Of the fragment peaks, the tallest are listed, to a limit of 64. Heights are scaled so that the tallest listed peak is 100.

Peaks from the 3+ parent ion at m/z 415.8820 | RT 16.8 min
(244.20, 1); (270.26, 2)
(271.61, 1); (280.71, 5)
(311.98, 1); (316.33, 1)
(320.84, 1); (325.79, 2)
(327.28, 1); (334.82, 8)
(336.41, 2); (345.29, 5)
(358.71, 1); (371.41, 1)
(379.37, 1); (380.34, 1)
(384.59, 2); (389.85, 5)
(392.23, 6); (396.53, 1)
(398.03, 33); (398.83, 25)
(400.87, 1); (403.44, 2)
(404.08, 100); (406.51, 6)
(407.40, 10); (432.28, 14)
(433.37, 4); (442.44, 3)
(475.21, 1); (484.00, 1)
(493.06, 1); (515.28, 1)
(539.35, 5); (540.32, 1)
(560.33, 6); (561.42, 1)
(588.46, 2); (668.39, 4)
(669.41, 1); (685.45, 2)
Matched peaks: 280.71 y5 2+, 334.82 b6-H2O 2+, 407.40 b7 2+, 432.28 y4, 433.37 y4 isotope, 539.35 b5-H2O, 540.32 b5-H2O isotope, 560.33 y5, 561.42 y5 isotope, 668.39 b6-H2O, 669.41 b6-H2O isotope
Top hit: EGKLEEQSTPK
Confidence: probable, 90%
Could also be: none
Modifications: none; Monoisotopic mass: 1244.6248 Da; Mass error: -0.5 ppm; Intensity explained: 22%; Cleavages seen: 2 of 10; Observed mass: 1244.624 Da

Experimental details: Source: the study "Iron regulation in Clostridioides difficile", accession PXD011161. The sample is from Clostridioides difficile 050-P50-2011. Experimental condition: material: cells (cytoplasmic proteome); genotype: wild type; treatment: low iron; dose: 0.2 µM iron; time: exponential growth phase; medium: Clostridium difficile minimal medium (CDMM). Enzyme used for proteolysis: trypsin. The mass spectrometer used was LTQ Orbitrap Elite, with CID as the fragmentation method. Fragments were measured at unit resolution, so match them within 0.5 m/z.